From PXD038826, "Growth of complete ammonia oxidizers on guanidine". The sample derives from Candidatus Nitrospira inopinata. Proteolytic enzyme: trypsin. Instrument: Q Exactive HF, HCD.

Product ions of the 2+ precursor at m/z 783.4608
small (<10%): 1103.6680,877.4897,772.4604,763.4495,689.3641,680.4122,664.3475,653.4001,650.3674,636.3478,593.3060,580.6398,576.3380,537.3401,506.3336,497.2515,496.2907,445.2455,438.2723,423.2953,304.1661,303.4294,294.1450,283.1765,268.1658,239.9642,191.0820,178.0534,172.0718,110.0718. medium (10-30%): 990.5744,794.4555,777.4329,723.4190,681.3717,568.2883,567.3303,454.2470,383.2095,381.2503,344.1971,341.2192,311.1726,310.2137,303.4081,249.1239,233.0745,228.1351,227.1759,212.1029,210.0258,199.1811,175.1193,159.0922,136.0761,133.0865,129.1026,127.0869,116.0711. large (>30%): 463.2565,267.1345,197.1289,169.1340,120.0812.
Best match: LINPVWAPVLPVFT, high
Modifications: none | Intensity explained: 51% | Backbone bonds with an ion: 9 of 13 | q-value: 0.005 | Taxon: Candidatus Nitrospira | Observed mass: 1564.907 Da | Specificity: one end was not made by the enzyme
Peak identities:
120.0812	immonium F
159.0922	immonium W
199.1811	a2
227.1759	b2
249.1239	y2-18
267.1345	y2
268.1658	APV internal
310.2137	PVL internal
311.1726	NPV internal
341.2192	b3
344.1971	PVF internal
381.2503	APVL internal
383.2095	PVW internal
438.2723	b4
445.2455	y4-18
454.2470	PVWA internal
463.2565	y4
497.2515	NPVW internal
506.3336	PVLPV internal
537.3401	b5
576.3380	y5
650.3674	PVWAPV internal
653.4001	PVLPVF internal
723.4190	b6
772.4604	y7
777.4329	b7-17
794.4555	b7
990.5744	b9
1103.6680	b10